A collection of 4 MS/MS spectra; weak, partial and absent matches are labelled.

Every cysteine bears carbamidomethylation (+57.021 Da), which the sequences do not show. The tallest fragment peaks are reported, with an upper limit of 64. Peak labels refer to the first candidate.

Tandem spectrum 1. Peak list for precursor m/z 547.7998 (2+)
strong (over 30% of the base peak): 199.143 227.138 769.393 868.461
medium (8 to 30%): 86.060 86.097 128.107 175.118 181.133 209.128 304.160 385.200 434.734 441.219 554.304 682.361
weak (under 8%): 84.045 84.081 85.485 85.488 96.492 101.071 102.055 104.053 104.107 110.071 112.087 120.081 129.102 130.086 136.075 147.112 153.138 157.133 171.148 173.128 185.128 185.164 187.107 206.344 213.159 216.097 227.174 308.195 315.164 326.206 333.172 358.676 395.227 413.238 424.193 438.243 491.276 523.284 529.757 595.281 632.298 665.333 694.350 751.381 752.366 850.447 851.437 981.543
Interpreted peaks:
y1 +R: 175.118
y2 +E: 304.160
y3 +H: 441.219
y4 +L: 554.304
y5 +Q: 682.361
y6 +S: 769.393
y6++: 385.200
y7 +V: 868.461
y7++: 434.734
y8 +L: 981.543
y8++: 491.276
b2 +(+42.01)-AL: 227.138
b3 +V: 326.206
b4 +S: 413.238
y3-NH3: 424.193
y5-NH3: 665.333
y5-NH3++: 333.172
y6-H2O: 751.381
y6-NH3: 752.366
y7-H2O: 850.447
y7-NH3: 851.437
b2-H2O: 209.128
b3-H2O: 308.195
b4-H2O: 395.227
b5-H2O: 523.284
a1: 86.060
a2: 199.143
internal LV-CO: 185.164
internal VS: 187.107
internal LV: 213.159
internal SQ: 216.097
internal VSQ: 315.164
imm E-H2O: 84.045
imm L/I: 86.097
imm Q: 101.071
imm E: 102.055
imm H: 110.071
imm R-NH3: 112.087
Assignment: (+42.01)-ALVSQLHER, leaning, 80%

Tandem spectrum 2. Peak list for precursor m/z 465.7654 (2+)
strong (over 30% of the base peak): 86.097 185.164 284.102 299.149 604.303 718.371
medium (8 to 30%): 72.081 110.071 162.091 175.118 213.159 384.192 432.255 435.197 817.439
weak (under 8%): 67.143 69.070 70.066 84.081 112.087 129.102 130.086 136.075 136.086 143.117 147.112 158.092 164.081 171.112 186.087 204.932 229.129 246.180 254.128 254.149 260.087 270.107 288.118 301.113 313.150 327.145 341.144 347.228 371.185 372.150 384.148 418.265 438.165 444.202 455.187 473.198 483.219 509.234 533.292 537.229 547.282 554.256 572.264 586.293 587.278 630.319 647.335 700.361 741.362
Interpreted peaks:
y1 +K: 147.112
y2 +V: 246.180
y3 +T: 347.228
y4 +A: 418.265
y5 +D: 533.292
y6 +N: 647.335
y7 +A: 718.371
y8 +V: 817.439
b2 +IV: 213.159
y1-H2O: 129.102
y1-NH3: 130.086
y7-H2O: 700.361
a2: 185.164
internal VA-CO: 143.117
internal AN-CO: 158.092
internal VA: 171.112
internal AN: 186.087
internal DAT-H2O: 270.107
internal DAT: 288.118
internal AND: 301.113
internal ANDA: 372.150
imm V: 72.081
imm K-NH3: 84.081
imm L/I: 86.097
Assignment: IVANDATVK, confident, 99%

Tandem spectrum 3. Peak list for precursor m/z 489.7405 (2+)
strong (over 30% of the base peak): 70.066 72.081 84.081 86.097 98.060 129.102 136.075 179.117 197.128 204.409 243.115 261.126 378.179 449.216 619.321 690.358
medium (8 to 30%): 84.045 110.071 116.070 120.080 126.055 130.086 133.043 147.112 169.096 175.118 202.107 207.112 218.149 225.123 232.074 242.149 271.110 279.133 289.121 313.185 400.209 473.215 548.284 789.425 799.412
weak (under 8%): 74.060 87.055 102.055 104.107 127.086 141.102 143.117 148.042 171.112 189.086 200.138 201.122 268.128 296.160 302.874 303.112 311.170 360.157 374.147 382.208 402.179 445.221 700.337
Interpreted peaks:
y1 +K: 147.112
y2 +A: 218.149
y3 +C: 378.179
y4 +A: 449.216
y5 +V: 548.284
y6 +A: 619.321
y7 +A: 690.358
y8 +V: 789.425
b2 +(+42.01)-M(+15.99)V: 289.121
b3 +A: 360.157
y1-H2O: 129.102
y1-NH3: 130.086
y2-H2O: 200.138
y2-NH3: 201.122
b2-CH4SO: 225.123
b2-H2O: 271.110
b3-CH4SO: 296.160
a2: 261.126
internal VAA: 242.149
internal ACA: 303.112
internal AAVA: 313.185
internal AVAC: 402.179
imm V: 72.081
imm K-NH3: 84.081
imm C(cam): 133.043
Assignment: (+42.01)-M(+15.99)VAAVACAK, fairly confident, 90%

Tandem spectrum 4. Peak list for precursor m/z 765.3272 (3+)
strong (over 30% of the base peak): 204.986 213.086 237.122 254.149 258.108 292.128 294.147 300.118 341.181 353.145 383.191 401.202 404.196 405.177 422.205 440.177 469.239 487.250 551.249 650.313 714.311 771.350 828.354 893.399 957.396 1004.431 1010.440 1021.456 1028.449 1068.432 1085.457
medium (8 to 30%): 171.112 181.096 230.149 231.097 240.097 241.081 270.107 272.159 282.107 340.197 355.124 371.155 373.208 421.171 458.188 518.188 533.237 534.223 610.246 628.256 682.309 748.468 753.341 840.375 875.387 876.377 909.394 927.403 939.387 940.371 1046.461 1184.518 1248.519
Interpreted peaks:
y2 +M(+15.99)K: 294.147
y3 +Q: 422.205
y4 +E: 551.249
y5 +Y: 714.311
y6 +N: 828.354
y7 +E: 957.396
y8 +Q: 1085.457
y9 +Y: 1248.519
b2 +LG: 171.112
b3 +T: 272.159
b4 +Q(+0.98): 401.202
b8: 771.350
b11 +SST: 1046.461
y2-CH4SO: 230.149
y3-H2O: 404.196
y3-NH3: 405.177
y4-CH4SO: 487.250
y4-H2O: 533.237
y4-NH3: 534.223
y5-CH4SO: 650.313
y7-CH4SO: 893.399
y7-H2O: 939.387
y7-NH3: 940.371
y8-CH4SO: 1021.456
y8-NH3: 1068.432
y9-CH4SO: 1184.518
b3-H2O: 254.149
b4-H2O: 383.191
b7-H2O: 682.309
b8-H2O: 753.341
b9-H2O: 840.375
b10-H2O: 927.403
b11-H2O: 1028.449
a4: 373.208
internal PD: 213.086
internal TQ(+0.98): 231.097
internal QE-H2O: 240.097
internal QE: 258.108
internal PDS-H2O: 282.107
internal YQ: 292.128
internal PDS: 300.118
internal PDSA: 371.155
internal YQE: 421.171
internal PDSAS: 458.188
Assignment: LGTQ(+0.98)PDSASSTYQENYEQM(+15.99)K, confident, 99%

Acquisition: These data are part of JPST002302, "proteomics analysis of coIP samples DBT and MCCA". This one is from Mus musculus. Co-immunoprecipitation proteomics from mouse hearts to examine interaction partners of BCKDH complex component DBT and of MCCA in wild type versus mitolnc-deficient mice. Specific antibody pull-downs are compared with IgG control pull-downs, with three biological replicates per group, each analysed as several runs. Recorded for this sample: genotype: wild type; treatment: anti-MCCA antibody pull-down. The proteins underwent trypsin digestion. Instrument: Q Exactive (fragmentation by HCD).